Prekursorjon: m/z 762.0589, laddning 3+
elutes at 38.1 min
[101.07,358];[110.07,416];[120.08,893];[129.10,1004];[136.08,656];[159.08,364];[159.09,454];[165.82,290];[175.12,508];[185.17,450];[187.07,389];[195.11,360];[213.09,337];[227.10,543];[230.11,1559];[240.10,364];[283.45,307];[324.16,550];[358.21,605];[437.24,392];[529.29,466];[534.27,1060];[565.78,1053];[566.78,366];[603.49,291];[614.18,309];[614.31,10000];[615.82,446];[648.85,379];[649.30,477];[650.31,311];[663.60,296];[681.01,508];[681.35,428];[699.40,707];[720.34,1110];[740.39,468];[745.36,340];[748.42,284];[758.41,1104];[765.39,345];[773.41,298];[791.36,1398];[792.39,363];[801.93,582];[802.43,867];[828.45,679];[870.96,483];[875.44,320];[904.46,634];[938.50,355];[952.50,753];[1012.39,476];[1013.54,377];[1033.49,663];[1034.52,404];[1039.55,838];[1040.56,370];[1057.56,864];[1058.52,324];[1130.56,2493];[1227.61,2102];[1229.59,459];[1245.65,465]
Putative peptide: DAIKGTLEQTPPELAADIMDR
P(correct): 99%
PTMs: none
Calculated mass: 2283.1417 Da
Error: +5.8 ppm
Explained intensity: 63%
Bonds covered: 12 of 20
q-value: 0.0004
From protein: Cell shape-determining protein MreB (mreB, A0A1M6FJQ7)
Measured neutral mass: 2283.155 Da
Specificity: one end was not made by the enzyme
Matched peaks: immonium Q at 101.07, a2 at 159.08, y1 at 175.12, b2 at 187.07, internal PP at 195.11, internal PE at 227.10, internal QT at 230.11, internal PPE at 324.16, internal PPEL at 437.24, b10 2+ at 529.29, y4 at 534.27, y10 2+ at 565.78, y11 2+ at 614.31, y5 at 649.30, b7 at 699.40, y6 at 720.34, y7 at 791.36, b8 at 828.45, y8 at 904.46, b9-H2O at 938.50, y9 at 1033.49, b10-H2O at 1039.55, y19-H2O 2+ at 1040.56, b10 at 1057.56, y10 at 1130.56, y11 at 1227.61

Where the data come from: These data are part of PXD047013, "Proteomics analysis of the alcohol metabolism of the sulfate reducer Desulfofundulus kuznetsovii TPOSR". Organism of origin: Desulfofundulus sp. TPOSR. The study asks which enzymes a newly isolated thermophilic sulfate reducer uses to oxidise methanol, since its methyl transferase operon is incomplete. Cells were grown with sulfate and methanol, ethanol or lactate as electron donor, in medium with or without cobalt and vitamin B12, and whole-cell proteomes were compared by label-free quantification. Sample conditions: strain: TPOSR (DSM 110707); genome: GCF_011393055.1; material: cells; time: mid-exponential phase. Proteins were digested with trypsin. Acquisition: HCD on Orbitrap Exploris 480.